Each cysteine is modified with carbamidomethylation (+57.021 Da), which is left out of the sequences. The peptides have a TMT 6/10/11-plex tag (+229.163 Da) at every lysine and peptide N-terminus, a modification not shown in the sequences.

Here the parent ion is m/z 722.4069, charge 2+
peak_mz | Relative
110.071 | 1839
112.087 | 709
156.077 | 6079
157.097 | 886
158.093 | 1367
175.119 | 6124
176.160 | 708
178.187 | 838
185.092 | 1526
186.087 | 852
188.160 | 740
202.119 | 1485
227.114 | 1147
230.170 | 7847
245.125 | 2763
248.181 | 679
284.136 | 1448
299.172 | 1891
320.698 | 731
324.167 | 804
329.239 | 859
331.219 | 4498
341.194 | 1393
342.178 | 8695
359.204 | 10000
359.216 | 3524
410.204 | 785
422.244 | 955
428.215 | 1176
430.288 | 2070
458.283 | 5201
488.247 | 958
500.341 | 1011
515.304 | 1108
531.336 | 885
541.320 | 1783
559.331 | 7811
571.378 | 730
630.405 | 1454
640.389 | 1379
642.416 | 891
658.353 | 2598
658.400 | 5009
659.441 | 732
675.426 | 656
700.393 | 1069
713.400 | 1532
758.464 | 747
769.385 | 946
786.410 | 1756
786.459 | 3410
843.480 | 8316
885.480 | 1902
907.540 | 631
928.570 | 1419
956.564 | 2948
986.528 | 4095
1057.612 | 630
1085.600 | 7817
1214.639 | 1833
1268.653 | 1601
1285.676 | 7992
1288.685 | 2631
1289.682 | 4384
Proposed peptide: EVTVQGLEPSR, probability 99%
Chemical formula: C59[13C]4H107N16[15N]O21; Theoretical neutral mass: 1442.7932 Da; Matched intensity: 73%; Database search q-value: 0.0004; Organism: Homo sapiens; Stretches of unproven order: P9-S10
Fragment matches:
  359.204 y3
  342.178 y3-NH3
  843.480 b6
  230.170 intact tag
  1085.600 b8
  559.331 b3
  175.119 y1
  458.283 b2
  658.400 b4
  331.219 a1
  986.528 y9
  359.216 b1
  786.459 b5
  956.564 b7
  245.125 y2-NH3
  658.353 y6
  430.288 a2
  885.480 y8
  299.172 QGL internal
  541.320 b3-H2O
  786.410 y7
  713.400 p-H2O^2+
  185.092 PS internal
  630.405 a4
  928.570 a7
  341.194 y3-H2O
  640.389 b4-H2O
  158.093 y1-NH3
  428.215 QGLE internal
  488.247 y4
  769.385 y7-NH3
  157.097 PS-CO internal
  531.336 a3
  186.087 QG internal
  758.464 a5
  112.087 immonium R-NH3
  1057.612 a8

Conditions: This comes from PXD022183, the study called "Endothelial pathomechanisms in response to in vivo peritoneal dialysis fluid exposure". In terms of species, the sample is from Homo sapiens. Peptides were produced with trypsin as the protease. These are HCD spectra acquired on Q Exactive.